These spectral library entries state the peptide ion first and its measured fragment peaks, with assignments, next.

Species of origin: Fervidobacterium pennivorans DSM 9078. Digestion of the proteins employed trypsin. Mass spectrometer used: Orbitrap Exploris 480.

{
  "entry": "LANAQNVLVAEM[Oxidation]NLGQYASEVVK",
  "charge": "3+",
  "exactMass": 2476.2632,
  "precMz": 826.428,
  "msms": {"120.081": 6, "129.102": [14, "y1-H2O"], "130.086": [9, "y1-NH3"], "136.076": [17, "immonium Y"], "147.113": [18, "y1"], "157.133": [10, "a2"], "159.092": 4, "171.113": [6, "internal VA"], "173.128": [6, "y3++"], "175.119": 5, "183.149": 5, "185.129": [9, "b2"], "185.165": [6, "internal VL-CO"], "186.088": [10, "internal AN"], "200.140": [5, "internal NL-CO"], "201.087": [7, "internal AE"], "201.123": 7, "211.144": 5, "213.160": [5, "internal VL"], "214.118": [6, "internal NV"], "226.118": 5, "226.155": 5, "226.536": 17, "226.569": 16, "228.134": [5, "internal NL"], "246.181": [13, "y2"], "257.124": [4, "internal ANA"], "259.074": [4, "internal EM[Oxidation]-H2O"], "262.085": [13, "internal M[Oxidation]N"], "277.085": [6, "internal EM[Oxidation]"], "284.161": 4, "299.171": [12, "b3"], "310.213": 4, "314.145": [5, "internal NAQ"], "316.151": [5, "internal SEV"], "327.202": [7, "internal NVL"], "345.251": [10, "y3"], "348.123": [9, "internal AEM[Oxidation]"], "356.194": 4, "370.207": [7, "b4"], "373.118": 6, "387.183": 4, "413.224": 6, "453.241": [4, "y8-H2O++"], "462.164": [9, "internal AEM[Oxidation]N"], "462.268": 5, "474.292": [5, "y4"], "497.791": 4, "498.272": [6, "b5"], "527.258": 6, "550.251": 4, "561.233": 4, "561.325": [13, "y5"], "575.250": 8, "581.271": 5, "595.278": [8, "b6-NH3"], "598.294": 5, "612.311": [6, "b6"], "632.362": [20, "y6"], "658.393": 9, "674.321": 6, "677.326": 8, "694.352": [20, "b7-NH3"], "711.376": [19, "b7"], "735.336": 4, "790.414": 4, "795.421": [29, "y7"], "807.443": [11, "b8-NH3"], "808.430": 6, "810.449": 4, "824.462": [14, "b8"], "898.997": 6, "906.493": [14, "b9-NH3"], "923.506": 20, "925.502": 4, "939.487": 8, "946.495": 6, "963.484": [6, "y9-NH3"], "966.443": 7, "980.503": [100, "y9"], "994.568": [5, "b10"], "995.552": 4, "1007.027": 4, "1055.032": 4, "1088.563": 4, "1093.576": [19, "y10"], "1100.546": 4, "1128.546": 8, "1129.530": 4, "1130.564": 5, "1139.090": 8, "1143.602": 4, "1190.597": [4, "y11-NH3"], "1207.613": 12, "1209.604": 4, "1290.654": 4, "1354.659": [4, "y12"], "1355.680": 4, "1490.748": [4, "y14-CH4SO"], "1554.748": [5, "y14"]}
}
Estimated probability: 99%

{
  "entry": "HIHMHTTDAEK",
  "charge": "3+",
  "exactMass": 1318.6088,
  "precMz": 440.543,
  "msms": {"120.081": 11, "129.102": [100, "y1-H2O"], "130.086": [65, "y1-NH3"], "136.076": 9, "138.066": 13, "140.070": 8, "147.113": [79, "y1"], "156.076": 5, "159.077": 4, "166.061": 9, "168.066": 6, "173.092": 5, "175.120": 10, "178.134": 7, "185.092": 9, "187.072": 5, "193.108": 8, "195.088": 10, "197.129": 6, "201.086": 4, "203.102": 23, "211.119": 7, "221.128": 38, "223.156": [56, "a2"], "226.541": 15, "226.571": 5, "231.096": 9, "234.123": 5, "239.114": 29, "240.135": 6, "241.113": 5, "249.124": 8, "251.150": [40, "b2"], "258.145": [14, "y2-H2O"], "267.116": 17, "269.107": 16, "276.153": [6, "y2"], "288.119": [4, "internal TDA"], "288.203": 26, "295.111": 5, "307.176": 4, "310.175": 11, "312.168": 5, "314.661": 24, "328.658": [10, "b5++"], "347.193": [14, "y3"], "370.200": [27, "b3-H2O"], "373.232": 5, "377.219": 17, "379.180": [7, "b6++"], "385.183": 18, "388.155": 4, "388.210": [7, "b3"], "389.713": 7, "392.184": [5, "y7-H2O++"], "401.192": [7, "y7++"], "408.205": 13, "410.185": 23, "424.245": 4, "432.756": 83, "434.536": [11, "precursor-H2O+++"], "437.176": 4, "452.239": 7, "455.188": [6, "internal HTTD"], "462.220": [6, "y4"], "478.215": [17, "b8-H2O++"], "487.218": [38, "b8++"], "491.254": [4, "a4"], "502.316": 11, "513.742": [10, "b9-H2O++"], "514.233": 6, "519.253": [10, "b4"], "522.738": [6, "b9++"], "526.233": [6, "y9-H2O++"], "535.242": [10, "y9++"], "545.262": [7, "y5-H2O"], "545.354": 11, "559.303": 4, "563.267": [11, "y5"], "570.234": 5, "577.308": 6, "591.780": [4, "y10++"], "600.787": 5, "631.353": 28, "632.304": 9, "644.408": 37, "656.307": [7, "b5"], "664.315": [24, "y6"], "665.344": 7, "678.340": 4, "723.278": 5, "727.452": 4, "745.457": 49, "755.442": 26, "778.419": 5, "783.365": [5, "y7-H2O"], "801.376": [9, "y7"], "802.395": 9, "923.359": 5, "932.424": [6, "y8"]}
}
Estimated probability: 99%

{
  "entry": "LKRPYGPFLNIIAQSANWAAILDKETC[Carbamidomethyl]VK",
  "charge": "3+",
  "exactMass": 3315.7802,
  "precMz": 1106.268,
  "msms": {"120.081": [35, "immonium F"], "129.102": [65, "y1-H2O"], "147.113": [18, "y1"], "175.119": 15, "200.139": 18, "212.103": 26, "226.546": 19, "228.134": 23, "301.114": 18, "359.170": 14, "398.288": [15, "b3"], "409.219": 20, "437.214": 30, "507.259": [21, "y4"], "551.257": 48, "593.840": [49, "b10++"], "601.355": 13, "636.401": 20, "636.886": 19, "650.383": [55, "b11++"], "664.336": 44, "706.924": [25, "b12++"], "707.427": [26, "b12++ iso1"], "710.838": 23, "742.443": [21, "b13++"], "758.417": 55, "764.398": [33, "y6"], "765.386": [17, "y13-H2O++"], "766.371": 13, "774.881": 16, "779.368": 47, "806.472": [16, "b14++"], "836.497": 24, "845.449": 41, "848.406": 13, "850.480": 22, "876.999": [14, "b16-NH3++"], "878.436": 73, "885.515": [13, "b16++"], "886.004": 12, "932.479": 98, "942.529": [22, "b17++"], "951.024": 23, "953.492": 17, "958.501": 20, "991.522": 51, "992.514": [78, "y8"], "1008.541": 20, "1035.571": [17, "b18++"], "1036.068": [24, "b18++ iso1"], "1045.564": 100, "1065.589": 19, "1071.092": [13, "b19++"], "1071.589": [21, "b19++ iso1"], "1072.615": 19, "1100.600": [15, "precursor-NH3+++"], "1100.930": [32, "precursor-NH3+++ iso1"], "1102.575": 14, "1103.562": 14, "1108.556": 17, "1113.590": 14, "1115.609": 15, "1120.565": 44, "1163.627": 13, "1164.092": 13, "1164.612": 13, "1173.654": 35, "1176.629": [57, "y10"], "1186.672": [20, "b10"], "1187.662": 22, "1201.153": 18, "1201.673": 53, "1202.703": 27, "1203.656": 24, "1241.321": 18, "1247.667": [55, "y11"], "1258.172": 15, "1279.351": 24, "1291.634": 15, "1296.643": 18, "1299.751": [18, "b11"], "1300.757": [20, "b11 iso1"], "1314.774": 17, "1328.372": 19, "1329.065": 17, "1331.725": 14, "1332.189": 15, "1412.842": [19, "b12"], "1413.806": 21, "1420.679": 18, "1428.843": 17, "1429.242": 15, "1433.746": [21, "y12"], "1437.250": 43, "1483.875": [15, "b13"], "1547.802": [22, "y13"], "1548.777": 30, "1556.802": 13, "1612.858": 12, "1705.875": 14}
}
Estimated probability: 99%

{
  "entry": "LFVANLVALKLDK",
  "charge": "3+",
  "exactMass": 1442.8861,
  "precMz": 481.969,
  "msms": {"120.081": [100, "immonium F"], "129.102": [42, "y1-H2O"], "130.086": [6, "y1-NH3"], "136.076": 55, "143.081": 10, "143.118": 17, "147.113": [11, "y1"], "157.098": 3, "157.133": 4, "158.093": 6, "169.061": 3, "171.113": 22, "175.119": 12, "181.097": 3, "183.112": 3, "185.129": 3, "186.087": 22, "187.108": 4, "191.086": 11, "200.139": 12, "214.121": 3, "219.081": 5, "219.149": 21, "226.119": 5, "226.528": 5, "226.553": 38, "226.579": 4, "228.134": 7, "229.130": 6, "233.165": [68, "a2"], "242.152": 3, "242.186": 5, "246.157": 7, "247.144": 9, "261.160": [21, "b2"], "262.140": [6, "y2"], "284.197": [3, "internal LVA"], "285.156": [21, "internal VAN"], "290.117": 5, "292.128": 3, "299.171": [16, "internal ANL"], "314.147": 9, "325.188": 3, "327.203": [5, "internal NLV"], "345.224": 15, "353.217": 5, "353.695": 3, "356.192": 3, "357.214": [3, "y3-H2O"], "370.244": 6, "375.224": [9, "y3"], "381.219": 3, "382.208": 10, "387.202": 3, "398.237": [11, "internal VANL"], "410.205": 10, "416.262": 39, "426.309": [7, "internal ALKL"], "427.231": 16, "442.268": 3, "452.249": 3, "472.262": 4, "495.294": 8, "500.290": 3, "503.319": [12, "y4"], "507.319": [6, "y9++"], "512.321": 5, "523.290": 6, "525.377": 5, "540.317": 11, "541.327": 8, "542.837": [11, "y10++"], "547.303": 20, "570.325": 4, "571.326": 8, "580.316": 4, "592.383": [4, "y11++"], "592.874": 4, "597.338": 4, "616.411": [10, "y5"], "634.334": 52, "640.397": [4, "b12-H2O++"], "641.391": 3, "665.401": 3, "666.415": 3, "669.398": 6, "670.398": 12, "687.439": [47, "y6"], "693.392": 3, "710.421": 6, "733.400": 6, "772.402": 3, "786.507": [43, "y7"], "790.424": 20, "792.421": 4, "899.585": [13, "y8"], "903.498": 11, "904.512": 3, "1013.627": [8, "y9"], "1084.673": [14, "y10"]}
}
Estimated probability: 99%

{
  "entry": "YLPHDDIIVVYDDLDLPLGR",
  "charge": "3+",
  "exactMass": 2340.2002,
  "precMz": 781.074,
  "msms": {"120.081": 32, "129.102": 33, "136.076": [72, "immonium Y"], "143.118": 13, "147.113": 9, "159.076": 9, "159.091": 100, "169.134": 20, "171.113": 7, "171.150": 8, "173.128": 10, "175.119": [25, "y1"], "183.113": 7, "183.150": 9, "185.129": 8, "185.165": 7, "187.070": 7, "187.089": 11, "187.143": 19, "197.128": 33, "199.180": 8, "201.123": 24, "211.144": 12, "213.087": 7, "215.139": 30, "226.552": 53, "229.118": 21, "232.141": [18, "y2"], "235.144": 9, "243.135": 8, "254.150": 30, "272.159": 26, "300.154": 8, "310.211": 12, "357.250": 33, "373.151": 34, "381.250": [7, "internal LPLG"], "385.248": 18, "394.124": [11, "internal YDD"], "425.251": [9, "y4-NH3"], "442.278": [51, "y4"], "465.170": [11, "internal PHDD"], "510.282": 7, "547.320": 15, "555.362": [50, "y5"], "578.254": [12, "internal PHDDI"], "670.390": [38, "y6"], "677.354": 9, "691.347": 18, "694.383": 19, "724.894": 16, "741.323": [8, "b6"], "776.426": 8, "783.473": [17, "y7"], "790.413": 14, "791.412": 16, "801.455": 7, "802.455": 8, "822.447": 38, "829.431": 8, "854.404": [37, "b7"], "871.460": 12, "898.503": [27, "y8"], "904.488": 11, "916.496": 9, "917.497": 15, "918.495": 16, "923.498": 12, "924.486": 7, "926.993": 25, "927.496": 39, "935.529": 40, "953.476": 8, "967.487": [47, "b8"], "995.018": 7, "995.516": [14, "y9-H2O"], "1013.525": [41, "y9"], "1029.550": 7, "1030.565": 8, "1032.575": 8, "1047.555": 7, "1052.540": 17, "1053.531": 9, "1064.572": 75, "1066.557": [45, "b9"], "1090.583": 9, "1094.583": 9, "1102.622": 7, "1161.623": 8, "1165.620": [24, "b10"], "1176.587": [38, "y10"], "1177.647": 98, "1215.601": 26, "1216.616": 26, "1223.423": 8, "1275.651": [12, "y11"], "1343.687": 9, "1347.754": 19, "1472.735": 8, "1543.771": 9}
}
Estimated probability: 99%

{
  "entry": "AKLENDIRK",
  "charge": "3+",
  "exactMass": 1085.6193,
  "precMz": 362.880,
  "msms": {"120.081": 3, "129.102": [100, "y1-H2O"], "130.049": 1, "130.086": [7, "y1-NH3"], "136.076": 4, "142.123": 2, "147.113": [9, "y1"], "148.060": 4, "155.118": 2, "158.093": 1, "166.061": 4, "173.129": 2, "175.119": 4, "183.113": [3, "b2-NH3"], "187.144": 13, "191.118": 3, "197.128": 2, "197.165": 2, "200.139": [6, "b2"], "206.128": 5, "208.653": [13, "y3++"], "215.139": 27, "223.155": 2, "224.176": 1, "226.082": 1, "226.156": 2, "226.532": 2, "226.561": 8, "231.098": 2, "234.123": 8, "243.134": 9, "244.166": 6, "249.108": 18, "251.151": 3, "253.166": 2, "266.167": [1, "y4++"], "267.108": 2, "270.184": 2, "280.646": 1, "286.188": [2, "y2-NH3"], "288.203": 7, "295.214": [2, "b3-H2O"], "303.213": [8, "y2"], "305.172": 3, "305.673": 16, "313.224": [1, "b3"], "323.188": [3, "y5++"], "333.526": 5, "339.202": [2, "y8+++"], "343.237": 1, "344.185": 2, "345.166": 1, "359.120": [1, "internal END"], "366.173": 2, "378.705": [7, "y6-H2O++"], "380.196": 3, "387.708": [6, "y6++"], "399.218": 2, "403.233": 1, "416.297": [20, "y3"], "426.734": 2, "435.739": [2, "y7-NH3++"], "442.269": [3, "b4"], "444.250": [14, "y7++"], "472.202": [1, "internal LEND"], "472.282": 1, "473.283": 2, "480.265": 1, "499.785": [2, "y8-NH3++"], "505.236": 4, "508.299": [6, "y8++"], "513.318": [1, "y4-H2O"], "514.302": [1, "y4-NH3"], "517.274": 3, "531.324": [7, "y4"], "575.303": 1, "583.270": 1, "600.304": 2, "610.341": 2, "611.321": 1, "614.388": 1, "628.340": [5, "y5-NH3"], "645.368": [17, "y5"], "671.336": [2, "b6"], "739.370": 1, "741.391": 1, "756.402": [1, "y6-H2O"], "757.390": [5, "y6-NH3"], "759.397": 3, "774.410": [17, "y6"], "785.385": 2, "870.473": [1, "y7-NH3"], "887.495": [3, "y7"]}
}
Estimated probability: 99%